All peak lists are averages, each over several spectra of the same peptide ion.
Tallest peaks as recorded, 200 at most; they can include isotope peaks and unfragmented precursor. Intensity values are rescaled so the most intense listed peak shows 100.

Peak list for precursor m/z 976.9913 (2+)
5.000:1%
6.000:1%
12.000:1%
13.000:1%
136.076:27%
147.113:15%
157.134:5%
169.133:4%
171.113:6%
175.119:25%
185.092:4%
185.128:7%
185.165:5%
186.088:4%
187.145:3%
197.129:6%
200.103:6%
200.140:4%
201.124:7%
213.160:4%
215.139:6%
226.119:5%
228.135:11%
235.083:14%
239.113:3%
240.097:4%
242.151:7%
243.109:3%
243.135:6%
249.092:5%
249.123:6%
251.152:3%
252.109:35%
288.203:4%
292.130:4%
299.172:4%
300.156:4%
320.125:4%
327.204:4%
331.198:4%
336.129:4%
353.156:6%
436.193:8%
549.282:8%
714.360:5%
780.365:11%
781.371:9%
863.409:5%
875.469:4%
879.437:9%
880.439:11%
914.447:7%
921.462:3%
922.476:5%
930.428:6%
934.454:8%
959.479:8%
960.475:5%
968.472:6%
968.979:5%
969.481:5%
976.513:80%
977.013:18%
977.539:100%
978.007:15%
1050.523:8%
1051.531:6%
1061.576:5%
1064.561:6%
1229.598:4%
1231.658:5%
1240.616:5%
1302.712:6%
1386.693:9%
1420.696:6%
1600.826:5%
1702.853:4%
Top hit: NHTTIFSEW[Oxidation]YALDLVK (prob. 90%)
Modified residues: oxidation on W9 | Organism: Escherichia coli
Annotation: 136.076 immonium Y | 147.113 y1 | 235.083 b2-NH3 | 252.109 b2 | 300.156 ALD internal | 336.129 b3-NH3 | 353.156 b3 | 436.193 b4-H2O | 549.282 b5-H2O | 714.360 b6 | 930.428 b8 | 968.472 precursor-NH3^2 | 968.979 precursor-NH3^2 13C | 969.481 precursor-NH3^2 13C2 | 1386.693 y11 | 1600.826 y13

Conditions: Sample organism: Escherichia coli. The fragmentation method was HCD.